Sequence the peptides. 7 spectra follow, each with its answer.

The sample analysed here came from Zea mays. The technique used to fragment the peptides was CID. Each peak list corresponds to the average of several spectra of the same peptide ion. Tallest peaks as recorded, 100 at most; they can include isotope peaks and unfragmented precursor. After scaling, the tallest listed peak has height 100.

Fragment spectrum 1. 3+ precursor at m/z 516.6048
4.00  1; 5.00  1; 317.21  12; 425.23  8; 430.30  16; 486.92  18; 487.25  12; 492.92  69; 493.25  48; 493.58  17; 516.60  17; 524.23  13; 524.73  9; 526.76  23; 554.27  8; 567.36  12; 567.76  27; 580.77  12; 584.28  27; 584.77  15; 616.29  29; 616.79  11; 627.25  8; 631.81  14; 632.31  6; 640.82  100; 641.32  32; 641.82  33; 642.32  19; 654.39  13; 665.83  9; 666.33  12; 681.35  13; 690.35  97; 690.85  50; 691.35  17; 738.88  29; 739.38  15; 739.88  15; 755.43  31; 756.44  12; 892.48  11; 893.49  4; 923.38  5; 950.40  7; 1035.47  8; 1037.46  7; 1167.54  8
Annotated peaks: 317.21 (y3), 430.30 (y4), 567.36 (y5), 654.39 (y6), 755.43 (y7), 892.48 (y8), 526.76 (y9^2), 1167.54 (y10), 584.28 (y10^2), 640.82 (y11^2), 690.35 (y12^2), 738.88 (y13^2), 492.92 (y13^3), 616.29 (b11^2), 631.81 (y11-H2O^2), 681.35 (y12-H2O^2), 516.60 (prec^3), 425.23 (PVLD internal), 493.25 (y13^3+i), 493.58 (y13^3+2i), 584.77 (y10^2+i), 616.79 (b11^2+i), 632.31 (y11-H2O^2+i), 641.32 (y11^2+i), 641.82 (y11^2+2i), 642.32 (y11^2+3i), 690.85 (y12^2+i), 691.35 (y12^2+2i), 739.38 (y13^2+i), 739.88 (y13^2+2i), 756.44 (y7+i), 893.49 (y8+i)
Proposed peptide: APVLDC[Carbamidomethyl]HTSHIAVK
P(correct): 0.99
Also possible: n/a
Species: Zea mays

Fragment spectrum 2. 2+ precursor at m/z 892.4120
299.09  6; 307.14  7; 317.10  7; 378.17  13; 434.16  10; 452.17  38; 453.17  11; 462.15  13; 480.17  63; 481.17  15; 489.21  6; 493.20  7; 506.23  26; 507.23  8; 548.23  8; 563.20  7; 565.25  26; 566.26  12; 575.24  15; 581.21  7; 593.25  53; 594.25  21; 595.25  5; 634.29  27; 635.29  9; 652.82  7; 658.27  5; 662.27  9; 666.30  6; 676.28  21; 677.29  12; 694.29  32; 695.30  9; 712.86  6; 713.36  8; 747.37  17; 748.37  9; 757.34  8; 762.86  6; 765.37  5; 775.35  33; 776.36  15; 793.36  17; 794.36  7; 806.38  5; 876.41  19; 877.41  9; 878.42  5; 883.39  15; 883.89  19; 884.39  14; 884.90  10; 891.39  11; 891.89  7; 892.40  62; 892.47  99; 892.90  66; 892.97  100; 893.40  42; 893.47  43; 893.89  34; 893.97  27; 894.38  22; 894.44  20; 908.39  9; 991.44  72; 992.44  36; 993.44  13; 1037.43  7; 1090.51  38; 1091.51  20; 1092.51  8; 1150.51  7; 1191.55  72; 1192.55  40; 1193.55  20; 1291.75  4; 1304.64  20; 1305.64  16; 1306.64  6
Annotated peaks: 307.14 (y2), 378.17 (y3), 506.23 (y4), 634.29 (y5), 747.37 (y6), 876.41 (y7), 991.44 (y8), 1090.51 (y9), 1191.55 (y10), 1304.64 (y11), 652.82 (y11^2), 762.86 (y13^2), 806.38 (y14^2), 317.10 (b4), 480.17 (b5), 593.25 (b6), 694.29 (b7), 793.36 (b8), 908.39 (b9), 1037.43 (b10), 1150.51 (b11), 489.21 (y4-NH3), 299.09 (b4-H2O), 462.15 (b5-H2O), 575.24 (b6-H2O), 676.28 (b7-H2O), 775.35 (b8-H2O), 452.17 (a5), 565.25 (a6), 666.30 (a7), 765.37 (a8), 883.39 (prec-H2O^2), 883.89 (prec-NH3^2), 892.40 (prec^2), 453.17 (a5+i), 481.17 (b5+i), 507.23 (y4+i), 566.26 (a6+i), 594.25 (b6+i), 595.25 (b6+2i), 635.29 (y5+i), 677.29 (b7-H2O+i), 695.30 (b7+i), 748.37 (y6+i), 776.36 (b8-H2O+i), 794.36 (b8+i), 877.41 (y7+i), 878.42 (y7+2i), 884.39 (prec-NH3^2+i), 884.90 (prec-NH3^2+2i), 892.90 (prec^2+i), 893.40 (prec^2+2i), 893.89 (prec^2+3i), 992.44 (y8+i), 993.44 (y8+2i), 1091.51 (y9+i), 1092.51 (y9+2i), 1192.55 (y10+i), 1193.55 (y10+2i), 1305.64 (y11+i), 1306.64 (y11+2i)
Proposed peptide: DGSGYITVDELQQAC[Carbamidomethyl]K
P(correct): 0.99
Also possible: n/a

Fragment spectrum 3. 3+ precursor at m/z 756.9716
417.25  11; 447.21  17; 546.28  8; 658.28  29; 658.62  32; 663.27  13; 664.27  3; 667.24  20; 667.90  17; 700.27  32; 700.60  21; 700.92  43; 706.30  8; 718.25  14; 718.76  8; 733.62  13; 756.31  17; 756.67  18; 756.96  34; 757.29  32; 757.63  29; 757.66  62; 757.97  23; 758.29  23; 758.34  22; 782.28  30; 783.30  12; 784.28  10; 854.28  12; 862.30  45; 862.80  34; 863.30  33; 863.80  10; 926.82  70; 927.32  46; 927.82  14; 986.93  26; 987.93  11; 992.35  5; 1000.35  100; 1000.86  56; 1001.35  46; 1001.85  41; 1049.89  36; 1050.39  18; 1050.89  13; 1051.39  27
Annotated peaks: 663.27 (y5), 718.25 (y11^2), 782.28 (y13^2), 862.30 (y14^2), 926.82 (y15^2), 1000.35 (y16^2), 667.24 (y16^3), 1049.89 (y17^2), 700.27 (y17^3), 417.25 (b4), 546.28 (b5), 706.30 (b6), 783.30 (y6-NH3), 756.96 (prec^3), 664.27 (y5+i), 700.60 (y17^3+i), 700.92 (y17^3+2i), 718.76 (y11^2+i), 757.29 (prec^3+i), 757.63 (prec^3+2i), 757.97 (prec^3+3i), 862.80 (y14^2+i), 863.30 (y14^2+2i), 863.80 (y14^2+3i), 927.32 (y15^2+i), 927.82 (y15^2+2i), 1000.86 (y16^2+i), 1001.35 (y16^2+2i), 1001.85 (y16^2+3i), 1050.39 (y17^2+i), 1050.89 (y17^2+2i), 1051.39 (y17^2+3i)
Proposed peptide: AVVFEC[Carbamidomethyl]GANC[Carbamidomethyl]SC[Carbamidomethyl]NHDC[Carbamidomethyl]VNR
P(correct): 0.90
Also possible: n/a

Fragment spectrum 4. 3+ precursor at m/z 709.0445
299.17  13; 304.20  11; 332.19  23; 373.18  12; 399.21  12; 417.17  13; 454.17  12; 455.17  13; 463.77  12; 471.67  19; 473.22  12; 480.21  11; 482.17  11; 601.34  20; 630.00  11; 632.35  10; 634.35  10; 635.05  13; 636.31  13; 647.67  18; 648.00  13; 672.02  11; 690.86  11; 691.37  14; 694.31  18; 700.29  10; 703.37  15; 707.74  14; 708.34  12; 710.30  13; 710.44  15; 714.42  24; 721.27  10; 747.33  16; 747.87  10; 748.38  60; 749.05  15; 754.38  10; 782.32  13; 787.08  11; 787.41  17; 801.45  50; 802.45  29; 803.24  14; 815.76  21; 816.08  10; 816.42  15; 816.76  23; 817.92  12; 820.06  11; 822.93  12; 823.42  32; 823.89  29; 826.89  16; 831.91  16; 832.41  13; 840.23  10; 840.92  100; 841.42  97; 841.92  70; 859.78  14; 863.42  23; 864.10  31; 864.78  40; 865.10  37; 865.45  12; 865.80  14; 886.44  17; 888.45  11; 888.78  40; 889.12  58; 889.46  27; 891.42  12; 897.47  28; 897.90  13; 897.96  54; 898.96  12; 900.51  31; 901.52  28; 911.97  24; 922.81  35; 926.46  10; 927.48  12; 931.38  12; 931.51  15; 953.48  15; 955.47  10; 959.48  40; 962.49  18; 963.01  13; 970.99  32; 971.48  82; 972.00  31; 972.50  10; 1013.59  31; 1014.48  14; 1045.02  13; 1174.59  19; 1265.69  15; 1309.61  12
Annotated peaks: 601.34 (y5), 714.42 (y6), 801.45 (y7), 900.51 (y8), 1013.59 (y9), 1265.69 (y11), 690.86 (y12^2), 747.87 (y13^2), 840.92 (y14^2), 897.47 (y15^2), 970.99 (y16^2), 647.67 (y16^3), 332.19 (b3), 831.91 (y14-H2O^2), 888.45 (y15-H2O^2), 962.49 (y16-NH3^2), 754.38 (b13-NH3^2), 304.20 (a3), 703.37 (prec-NH3^3), 648.00 (y16^3+i), 802.45 (y7+i), 832.41 (y14-H2O^2+i), 841.42 (y14^2+i), 841.92 (y14^2+2i), 897.96 (y15^2+i), 901.52 (y8+i)
Proposed peptide: ALFLWNN[Deamidated]DHIVSLIAQNR
P(correct): 0.90
Also possible: ALFLWN[Deamidated]NDHIVSLIAQNR [0.05]

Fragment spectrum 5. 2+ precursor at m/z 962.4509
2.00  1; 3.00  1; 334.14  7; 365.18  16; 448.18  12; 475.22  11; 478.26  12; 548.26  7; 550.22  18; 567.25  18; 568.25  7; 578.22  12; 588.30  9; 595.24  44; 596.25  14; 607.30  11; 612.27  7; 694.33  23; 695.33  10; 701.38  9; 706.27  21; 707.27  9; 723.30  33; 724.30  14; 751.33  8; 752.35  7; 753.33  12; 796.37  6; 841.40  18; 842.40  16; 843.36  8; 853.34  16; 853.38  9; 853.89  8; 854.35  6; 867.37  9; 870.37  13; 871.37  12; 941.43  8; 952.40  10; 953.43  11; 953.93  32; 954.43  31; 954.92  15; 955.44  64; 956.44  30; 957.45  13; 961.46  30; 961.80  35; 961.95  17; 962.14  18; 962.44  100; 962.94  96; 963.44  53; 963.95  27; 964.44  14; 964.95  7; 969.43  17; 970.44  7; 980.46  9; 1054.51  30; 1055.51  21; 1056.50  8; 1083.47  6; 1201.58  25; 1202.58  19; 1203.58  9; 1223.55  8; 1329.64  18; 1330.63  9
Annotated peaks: 365.18 (y3), 478.26 (y4), 607.30 (y5), 694.33 (y6), 841.40 (y7), 955.44 (y8), 1054.51 (y9), 1201.58 (y10), 1329.64 (y11), 853.38 (y14^2), 334.14 (b3), 448.18 (b4), 595.24 (b5), 723.30 (b6), 870.37 (b7), 969.43 (b8), 1083.47 (b9), 578.22 (b5-NH3), 706.27 (b6-NH3), 853.34 (b7-NH3), 952.40 (b8-NH3), 567.25 (a5), 941.43 (a8), 953.43 (prec-H2O^2), 953.93 (prec-NH3^2), 962.44 (prec^2), 568.25 (a5+i), 596.25 (b5+i), 695.33 (y6+i), 707.27 (b6-NH3+i), 724.30 (b6+i), 842.40 (y7+i), 853.89 (y14^2+i), 854.35 (b7-NH3+i), 871.37 (b7+i), 954.43 (prec-NH3^2+i), 954.92 (prec-NH3^2+2i), 956.44 (y8+i), 957.45 (y8+2i), 962.94 (prec^2+i), 963.44 (prec^2+2i), 963.95 (prec^2+3i), 970.44 (b8+i), 1055.51 (y9+i), 1056.50 (y9+2i), 1202.58 (y10+i), 1203.58 (y10+2i), 1330.63 (y11+i)
Proposed peptide: AFDNFQFVNFSEIMSK
P(correct): 0.99
Also possible: n/a

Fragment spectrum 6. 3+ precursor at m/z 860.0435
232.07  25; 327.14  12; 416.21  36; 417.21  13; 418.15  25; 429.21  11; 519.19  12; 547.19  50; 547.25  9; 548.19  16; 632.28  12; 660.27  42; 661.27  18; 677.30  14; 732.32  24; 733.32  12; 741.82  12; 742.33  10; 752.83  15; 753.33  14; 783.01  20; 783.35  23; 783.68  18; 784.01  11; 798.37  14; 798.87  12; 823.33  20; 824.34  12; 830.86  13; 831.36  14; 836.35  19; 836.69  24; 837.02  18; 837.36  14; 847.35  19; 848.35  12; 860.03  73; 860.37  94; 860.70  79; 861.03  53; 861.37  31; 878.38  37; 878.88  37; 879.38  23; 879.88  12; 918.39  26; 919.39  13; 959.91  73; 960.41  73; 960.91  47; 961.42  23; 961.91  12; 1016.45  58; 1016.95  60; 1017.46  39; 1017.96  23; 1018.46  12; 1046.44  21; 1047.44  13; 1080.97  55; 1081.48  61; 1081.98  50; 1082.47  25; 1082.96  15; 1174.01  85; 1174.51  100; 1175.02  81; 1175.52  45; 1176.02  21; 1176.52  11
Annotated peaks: 416.21 (y4), 547.25 (y5), 732.32 (y7), 847.35 (y8), 918.39 (y9), 1046.44 (y10), 677.30 (y13^2), 741.82 (y14^2), 798.37 (y15^2), 878.38 (y16^2), 959.91 (y17^2), 1080.97 (y19^2), 1174.01 (y20^2), 783.01 (y20^3), 836.35 (y21^3), 232.07 (b2), 418.15 (b3), 547.19 (b4), 660.27 (b5), 823.33 (b6), 830.86 (b13^2), 519.19 (a4), 632.28 (a5), 860.03 (prec^3), 429.21 (WEL internal), 417.21 (y4+i), 548.19 (b4+i), 661.27 (b5+i), 733.32 (y7+i), 742.33 (y14^2+i), 783.35 (y20^3+i), 783.68 (y20^3+2i), 784.01 (y20^3+3i), 798.87 (y15^2+i), 824.34 (b6+i), 831.36 (b13^2+i), 836.69 (y21^3+i), 837.02 (y21^3+2i), 837.36 (y21^3+3i), 848.35 (y8+i), 860.37 (prec^3+i), 860.70 (prec^3+2i), 861.03 (prec^3+3i), 878.88 (y16^2+i), 879.38 (y16^2+2i), 879.88 (y16^2+3i), 919.39 (y9+i), 960.41 (y17^2+i), 960.91 (y17^2+2i), 961.42 (y17^2+3i), 1047.44 (y10+i), 1081.48 (y19^2+i), 1081.98 (y19^2+2i), 1082.47 (y19^2+3i), 1174.51 (y20^2+i), 1175.02 (y20^2+2i), 1175.52 (y20^2+3i)
Proposed peptide: AC[Carbamidomethyl]WELYC[Carbamidomethyl]LEHGIQADGQMPGDK
P(correct): 0.99
Also possible: n/a

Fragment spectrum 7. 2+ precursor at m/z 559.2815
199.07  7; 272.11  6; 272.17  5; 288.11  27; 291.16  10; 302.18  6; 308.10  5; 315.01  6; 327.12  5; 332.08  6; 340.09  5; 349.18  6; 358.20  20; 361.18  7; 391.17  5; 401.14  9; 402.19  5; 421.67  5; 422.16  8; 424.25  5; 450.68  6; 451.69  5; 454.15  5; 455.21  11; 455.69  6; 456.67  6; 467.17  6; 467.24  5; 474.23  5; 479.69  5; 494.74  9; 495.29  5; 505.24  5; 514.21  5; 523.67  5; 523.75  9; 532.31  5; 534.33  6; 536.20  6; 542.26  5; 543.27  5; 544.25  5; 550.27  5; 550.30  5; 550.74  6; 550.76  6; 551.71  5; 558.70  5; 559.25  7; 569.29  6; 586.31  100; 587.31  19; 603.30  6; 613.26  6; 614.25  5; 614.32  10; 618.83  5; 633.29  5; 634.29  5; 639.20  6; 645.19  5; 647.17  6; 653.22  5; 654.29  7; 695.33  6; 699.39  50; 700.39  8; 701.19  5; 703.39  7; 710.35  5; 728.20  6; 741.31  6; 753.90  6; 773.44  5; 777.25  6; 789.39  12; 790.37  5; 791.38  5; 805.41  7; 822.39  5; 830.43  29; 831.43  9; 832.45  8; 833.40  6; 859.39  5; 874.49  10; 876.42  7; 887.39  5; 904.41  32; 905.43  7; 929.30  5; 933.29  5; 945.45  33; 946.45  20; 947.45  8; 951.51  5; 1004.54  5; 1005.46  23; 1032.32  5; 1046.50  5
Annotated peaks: 358.20 (y4), 586.31 (y6), 699.39 (y7), 830.43 (y8), 945.45 (y9), 1046.50 (y10), 523.75 (y10^2), 288.11 (b3), 569.29 (y6-NH3), 401.14 (b4-H2O), 550.27 (prec-H2O^2), 550.76 (prec-NH3^2), 327.12 (N[Deamidated]GPG internal), 587.31 (y6+i), 700.39 (y7+i), 831.43 (y8+i), 946.45 (y9+i), 947.45 (y9+2i)
Proposed peptide: ATDMIIN[Deamidated]GPGK
P(correct): 0.99
Also possible: n/a